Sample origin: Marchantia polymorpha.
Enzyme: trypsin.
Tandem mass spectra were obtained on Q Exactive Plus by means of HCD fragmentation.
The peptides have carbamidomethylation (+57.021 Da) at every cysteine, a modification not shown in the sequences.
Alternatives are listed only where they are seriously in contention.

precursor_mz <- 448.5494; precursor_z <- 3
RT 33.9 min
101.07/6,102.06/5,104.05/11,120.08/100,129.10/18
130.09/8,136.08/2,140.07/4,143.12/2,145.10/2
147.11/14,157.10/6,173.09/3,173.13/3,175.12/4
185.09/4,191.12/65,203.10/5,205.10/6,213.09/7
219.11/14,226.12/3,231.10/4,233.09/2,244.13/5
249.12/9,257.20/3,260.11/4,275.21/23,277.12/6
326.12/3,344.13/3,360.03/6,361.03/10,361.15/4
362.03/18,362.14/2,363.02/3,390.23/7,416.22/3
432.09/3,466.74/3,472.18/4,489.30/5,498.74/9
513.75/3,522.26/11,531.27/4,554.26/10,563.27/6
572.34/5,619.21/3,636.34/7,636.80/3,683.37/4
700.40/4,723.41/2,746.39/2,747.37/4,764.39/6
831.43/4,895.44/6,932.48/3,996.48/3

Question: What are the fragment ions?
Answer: 101.07 Q immonium, 102.06 E immonium, 104.05 M immonium, 120.08 F immonium, 129.10 y1-H2O, 130.09 y1-NH3, 147.11 y1, 191.12 a2, 203.10 internal ET-CO, 205.10 internal TM-CO, 213.09 internal ET-H2O, 219.11 b2, 231.10 internal ET, 233.09 internal TM, 244.13 internal DK, 249.12 internal FE-CO, 257.20 y2-H2O, 260.11 internal MQ, 275.21 y2, 277.12 internal FE, 344.13 internal ETM-H2O, 361.15 internal TMQ, 362.14 internal ETM, 390.23 y3, 466.74 y8-CH4SO++, 489.30 y4, 498.74 y8++, 531.27 y9-CH4SO++, 554.26 y9-H2O++, 563.27 y9++, 572.34 y5-CH4SO, 636.34 y5, 636.80 y10++, 700.40 y6-CH4SO, 746.39 y6-H2O, 747.37 y6-NH3, 764.39 y6, 831.43 y7-CH4SO, 895.44 y7, 932.48 y8-CH4SO, 996.48 y8

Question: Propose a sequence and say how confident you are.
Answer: AFETMQM(ox)VDKK
Probability: 99%

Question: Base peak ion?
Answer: m/z 120.08 is labelled F immonium, which refers to the immonium ion of phenylalanine.

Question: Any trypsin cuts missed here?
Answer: 1, namely after K10.

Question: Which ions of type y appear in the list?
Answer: y1, y2, y3, y4, y5, y6, y7, y8, y9 and y10.

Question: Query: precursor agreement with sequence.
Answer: The calculated m/z comes out at 448.5493, for an error of +0.2 ppm.